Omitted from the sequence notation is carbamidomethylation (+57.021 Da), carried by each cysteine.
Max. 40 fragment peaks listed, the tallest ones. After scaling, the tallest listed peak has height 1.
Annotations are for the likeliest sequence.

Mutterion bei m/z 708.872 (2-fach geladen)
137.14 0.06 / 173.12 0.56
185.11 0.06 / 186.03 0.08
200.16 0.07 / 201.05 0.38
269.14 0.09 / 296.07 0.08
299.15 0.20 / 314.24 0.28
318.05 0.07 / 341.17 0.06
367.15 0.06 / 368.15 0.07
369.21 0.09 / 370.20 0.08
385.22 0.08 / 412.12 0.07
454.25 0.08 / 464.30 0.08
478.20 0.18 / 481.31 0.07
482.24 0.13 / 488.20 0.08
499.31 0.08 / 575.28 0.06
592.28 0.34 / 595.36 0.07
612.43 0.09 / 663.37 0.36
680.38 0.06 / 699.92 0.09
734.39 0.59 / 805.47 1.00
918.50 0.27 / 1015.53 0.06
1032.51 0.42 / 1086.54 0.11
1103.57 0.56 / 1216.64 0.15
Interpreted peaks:
m/z 478.20: y3+ +CYK(+8.01)
m/z 592.28: y4+ +N
m/z 663.37: y5+ +A
m/z 734.39: y6+ +A
m/z 805.47: y7+ +A
m/z 918.50: y8+ +L
m/z 1032.51: y9+ +N
m/z 1103.57: y10+ +A
m/z 1216.64: y11+ +I
m/z 201.05: b2+ +SL
m/z 314.24: b3+ +I
m/z 385.22: b4+ +A
m/z 499.31: b5+ +N
m/z 612.43: b6+ +L
m/z 137.14: y1-H2O+
m/z 575.28: y4-NH3+
m/z 1015.53: y9-NH3+
m/z 1086.54: y10-NH3+
m/z 367.15: b4-H2O+
m/z 481.31: b5-H2O+
m/z 482.24: b5-NH3+
m/z 595.36: b6-NH3+
m/z 173.12: a2+
m/z 699.92: prec-H2O++
ID: SLIANLAAANCYK(+8.01)
Posterior probability: 0.99
PTMs: a heavy SILAC label on K13; Monoisotopic mass: 1415.7322 Da; Matched intensity: 82%; Protein: Adenosine kinase (ADK, P55263); Organism: Homo sapiens; Residues whose order the peaks leave open: S1-L2, C11-K13

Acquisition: The sample analysed here came from Homo sapiens. Experimental condition: strain: HEK293 Flp-In T-REx; material: whole cell lysate; medium: SILAC DMEM high glucose with 10% dialyzed FBS; time: 72 h after siRNA transfection; silac mix: TRABD siRNA versus non-targeting siRNA. The proteins underwent trypsin digestion. MS instrument: Orbitrap Ascend | fragmentation: HCD. Fragment masses are of low resolution, good to about 0.5 m/z.